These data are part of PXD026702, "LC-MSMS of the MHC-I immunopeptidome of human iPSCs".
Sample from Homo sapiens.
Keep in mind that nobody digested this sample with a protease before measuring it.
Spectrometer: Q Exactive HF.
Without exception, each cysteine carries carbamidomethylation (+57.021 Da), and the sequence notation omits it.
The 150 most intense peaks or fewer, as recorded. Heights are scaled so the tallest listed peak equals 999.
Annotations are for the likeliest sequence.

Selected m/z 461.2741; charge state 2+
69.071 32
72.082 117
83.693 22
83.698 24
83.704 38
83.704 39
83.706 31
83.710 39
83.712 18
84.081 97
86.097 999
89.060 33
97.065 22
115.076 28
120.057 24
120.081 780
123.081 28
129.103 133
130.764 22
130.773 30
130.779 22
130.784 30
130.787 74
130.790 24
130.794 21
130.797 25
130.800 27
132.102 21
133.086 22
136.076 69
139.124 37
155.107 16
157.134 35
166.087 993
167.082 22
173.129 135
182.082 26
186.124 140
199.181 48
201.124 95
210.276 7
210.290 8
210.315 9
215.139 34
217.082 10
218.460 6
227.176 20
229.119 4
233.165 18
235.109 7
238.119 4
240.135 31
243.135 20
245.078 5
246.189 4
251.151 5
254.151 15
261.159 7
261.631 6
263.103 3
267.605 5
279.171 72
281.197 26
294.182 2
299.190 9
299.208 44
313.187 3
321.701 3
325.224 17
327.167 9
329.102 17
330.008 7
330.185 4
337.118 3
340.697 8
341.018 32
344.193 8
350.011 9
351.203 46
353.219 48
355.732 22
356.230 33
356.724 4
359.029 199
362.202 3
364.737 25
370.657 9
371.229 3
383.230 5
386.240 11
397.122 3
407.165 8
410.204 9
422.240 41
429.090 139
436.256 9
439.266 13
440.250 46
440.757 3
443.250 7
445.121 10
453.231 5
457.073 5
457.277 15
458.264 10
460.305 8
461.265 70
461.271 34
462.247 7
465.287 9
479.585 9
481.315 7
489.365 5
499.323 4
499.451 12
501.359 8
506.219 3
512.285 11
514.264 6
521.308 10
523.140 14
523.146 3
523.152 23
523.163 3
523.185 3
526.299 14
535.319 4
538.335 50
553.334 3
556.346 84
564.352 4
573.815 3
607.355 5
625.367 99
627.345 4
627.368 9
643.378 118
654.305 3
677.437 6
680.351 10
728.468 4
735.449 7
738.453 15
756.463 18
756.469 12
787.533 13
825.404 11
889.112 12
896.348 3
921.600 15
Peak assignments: 166.087 is y1, 279.171 is y2, 186.124 is b2, 299.208 is b3, 356.230 is b4, 457.277 is b5, 556.346 is b6, 643.378 is b7, 756.463 is b8, 261.159 is y2-H2O, 281.197 is b3-H2O, 439.266 is b5-H2O, 440.250 is b5-NH3, 538.335 is b6-H2O, 625.367 is b7-H2O, 313.187 is b7-H2O^2+, 738.453 is b8-H2O, 728.468 is a8, 173.129 is int TV-CO, 201.124 is int TV, 371.229 is int IGTV, 72.082 is V immonium, 84.081 is K-NH3 immonium, 86.097 is L/I immonium, 120.081 is F immonium
Suggested sequence: GKIGTVSIF
Match confidence: almost certain, 99%
Monoisotopic mass: 920.5331 Da | Matched intensity: 62% | Cleavages seen: 7 of 8 | Taxon: Homo sapiens | Stretches of unproven order: G1-K2